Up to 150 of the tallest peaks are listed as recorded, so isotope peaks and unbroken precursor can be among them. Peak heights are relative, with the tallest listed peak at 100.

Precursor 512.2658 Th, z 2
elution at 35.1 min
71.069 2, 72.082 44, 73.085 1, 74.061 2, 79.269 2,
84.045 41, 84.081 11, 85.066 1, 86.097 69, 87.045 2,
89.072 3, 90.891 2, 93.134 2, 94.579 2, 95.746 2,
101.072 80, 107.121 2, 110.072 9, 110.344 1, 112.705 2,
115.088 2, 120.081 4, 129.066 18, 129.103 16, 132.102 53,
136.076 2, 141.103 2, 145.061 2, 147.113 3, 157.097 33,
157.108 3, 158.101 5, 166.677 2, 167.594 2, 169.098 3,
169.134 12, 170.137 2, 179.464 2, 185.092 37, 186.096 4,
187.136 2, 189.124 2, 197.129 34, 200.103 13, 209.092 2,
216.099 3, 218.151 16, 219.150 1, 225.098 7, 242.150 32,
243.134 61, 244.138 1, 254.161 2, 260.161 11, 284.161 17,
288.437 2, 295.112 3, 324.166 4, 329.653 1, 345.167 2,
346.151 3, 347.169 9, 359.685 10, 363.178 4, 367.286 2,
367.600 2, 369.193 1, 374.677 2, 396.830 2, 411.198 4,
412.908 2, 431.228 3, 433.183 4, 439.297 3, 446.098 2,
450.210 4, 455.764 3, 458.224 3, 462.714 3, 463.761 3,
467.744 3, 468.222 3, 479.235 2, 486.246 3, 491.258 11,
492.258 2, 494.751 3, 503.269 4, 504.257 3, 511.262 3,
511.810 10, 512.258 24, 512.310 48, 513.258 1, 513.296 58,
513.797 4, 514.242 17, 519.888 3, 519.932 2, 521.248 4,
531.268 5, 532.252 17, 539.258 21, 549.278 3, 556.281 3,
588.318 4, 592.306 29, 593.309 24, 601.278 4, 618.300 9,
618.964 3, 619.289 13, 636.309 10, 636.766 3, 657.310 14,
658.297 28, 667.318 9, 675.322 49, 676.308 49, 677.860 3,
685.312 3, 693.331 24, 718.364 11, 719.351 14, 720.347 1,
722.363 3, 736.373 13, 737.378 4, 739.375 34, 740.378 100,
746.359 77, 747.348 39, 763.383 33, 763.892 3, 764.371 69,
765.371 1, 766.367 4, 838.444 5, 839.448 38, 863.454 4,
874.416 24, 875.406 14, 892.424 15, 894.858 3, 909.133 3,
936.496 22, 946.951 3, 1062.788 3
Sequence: QPHSVSGAQL - 0.99
Modified residues: none
Calculated monoisotopic mass: 1022.5145 Da
Intensity explained: 50%
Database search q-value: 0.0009
Residues the ladder does not order: Q1-H3
Fragment matches:
a1	101.072
b8-H2O	746.359
b8	764.371
imm. L/I	86.097
y2-NH3	243.134
y1	132.102
b7-NH3	676.308
b7-H2O	675.322
imm. V	72.082
imm. Q-NH3	84.045
b8-NH3	747.348
y2-H2O	242.150
b9-H2O	874.416
b7	693.331
internal-GA	129.066
b5-NH3	532.252
b9	892.424
b9-NH3	875.406
internal-AQ	200.103
a8	736.373
b6-NH3	619.289
y2	260.161
b6	636.309
b6-H2O	618.300
b7²⁺	347.169
imm. H	110.072
internal-HS	225.098
b5-H2O	531.268
b4-NH3	433.183
internal-HSV	324.166
b3	363.178
internal-HSVS	411.198
b4	450.210
a8 isotope	737.378
internal-SGA	216.099
y5-NH3	458.224
b3-NH3	346.151
b5	549.278
b3-H2O	345.167
b2-NH3	209.092
internal-SG	145.061
y2-NH3 isotope	244.138
imm. V isotope	73.085
b8 isotope	765.371

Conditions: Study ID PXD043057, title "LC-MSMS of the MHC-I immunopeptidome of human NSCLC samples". Derived from Homo sapiens. Experimental condition: material: lung tumor tissue; clinical group: non-small cell lung carcinoma; extract: MHC class I immunoprecipitation (W6/32), eluted peptides. Protease: none. MS/MS acquired on orbitrap.